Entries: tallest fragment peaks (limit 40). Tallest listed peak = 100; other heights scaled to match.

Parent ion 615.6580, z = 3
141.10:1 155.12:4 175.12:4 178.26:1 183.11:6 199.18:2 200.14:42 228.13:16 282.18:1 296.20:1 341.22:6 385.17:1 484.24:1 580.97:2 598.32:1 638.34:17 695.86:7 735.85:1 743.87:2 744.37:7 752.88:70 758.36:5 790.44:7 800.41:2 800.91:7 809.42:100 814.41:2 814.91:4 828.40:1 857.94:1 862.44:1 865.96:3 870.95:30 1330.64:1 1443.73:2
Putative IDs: {"NLINDNNTRPYILER": "high"}
Modified residues: none | Formula: C79H129N25O26 | Calculated mass: 1843.9541 Da | Share of listed intensity explained: 81% | Measured neutral mass: 1843.952 Da | Termini: one end was not made by the enzyme
Peaks accounted for:
| m/z | ion |
|---|---|
| 175.12 | y(1) |
| 200.14 | a(2) |
| 228.13 | b(2) |
| 341.22 | b(3) |
| 638.34 | y(10)++ |
| 695.86 | y(11)++ |
| 743.87 | y(12)-H2O++ |
| 744.37 | y(12)-NH3++ |
| 752.88 | y(12)++ |
| 790.44 | y(6) |
| 800.41 | y(13)-H2O++ |
| 800.91 | y(13)-NH3++ |
| 809.42 | y(13)++ |
| 865.96 | y(14)++ |

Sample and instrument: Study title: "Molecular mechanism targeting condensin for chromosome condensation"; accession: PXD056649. The sample originates from Saccharomyces cerevisiae. Conditions of this sample: material: recombinant Sgo1 (350-590) with Ycg1 (6-932, delta 499-555)-Brn1 (384-529); treatment: BS3 crosslinking; extract: gel band, trypsin digest. Digestion protease: trypsin. Analysis was carried out on Orbitrap Fusion Lumos.